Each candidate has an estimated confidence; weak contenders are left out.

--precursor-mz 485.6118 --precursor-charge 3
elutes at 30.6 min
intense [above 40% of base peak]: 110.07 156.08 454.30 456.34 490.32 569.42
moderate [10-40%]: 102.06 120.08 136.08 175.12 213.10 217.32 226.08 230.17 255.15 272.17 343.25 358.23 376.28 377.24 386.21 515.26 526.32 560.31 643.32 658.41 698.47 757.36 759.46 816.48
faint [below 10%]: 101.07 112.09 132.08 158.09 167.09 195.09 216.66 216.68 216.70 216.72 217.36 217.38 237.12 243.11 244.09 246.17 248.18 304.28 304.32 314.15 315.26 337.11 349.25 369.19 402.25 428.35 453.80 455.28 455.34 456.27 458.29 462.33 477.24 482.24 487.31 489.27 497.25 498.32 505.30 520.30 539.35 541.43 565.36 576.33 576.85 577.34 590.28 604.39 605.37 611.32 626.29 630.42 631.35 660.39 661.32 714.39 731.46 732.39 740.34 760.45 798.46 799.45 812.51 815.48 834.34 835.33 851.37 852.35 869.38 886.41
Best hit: (tmt)-LIIENQENPR
Conf.: 99%
Formula: C60[13C]4H108N17[15N]O20
Precursor error: +3.0 ppm
Share of listed intensity explained: 41%
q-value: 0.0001
Species: Rattus norvegicus
Measured neutral mass: 1453.814 Da
Marked peaks: imm(Q) at 101.07, imm(E) at 102.06, imm(R-NH3) at 112.09, y1-NH3 at 158.09, y1 at 175.12, whole tag at 230.17, y2-NH3 at 255.15, y2 at 272.17, a1 at 315.26, b1 at 343.25, y3-NH3 at 369.19, y3 at 386.21, a2 at 428.35, b2 at 456.34, y4-H2O at 497.25, y4 at 515.26, a3 at 541.43, b3 at 569.42, y5-NH3 at 626.29, y5 at 643.32, b4 at 698.47, y6-NH3 at 740.34, y6 at 757.36, b5 at 812.51, y7-NH3 at 869.38, y7 at 886.41
Likely also present: (tmt)-GAMAATYSALNR/3 at m/z 485.59, with b2 at 358.23, y3 at 402.25, b4 at 560.31, b5 at 631.35, b6 at 732.39

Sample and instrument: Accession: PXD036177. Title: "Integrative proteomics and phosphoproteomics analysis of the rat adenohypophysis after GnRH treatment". The sample was obtained from Rattus norvegicus. The sample: material: adenohypophysis; multiplexed conditions: negative control and GnRH (gonadorelin) treated. The proteins underwent trypsin digestion. Run on Q Exactive HF, fragmented with HCD.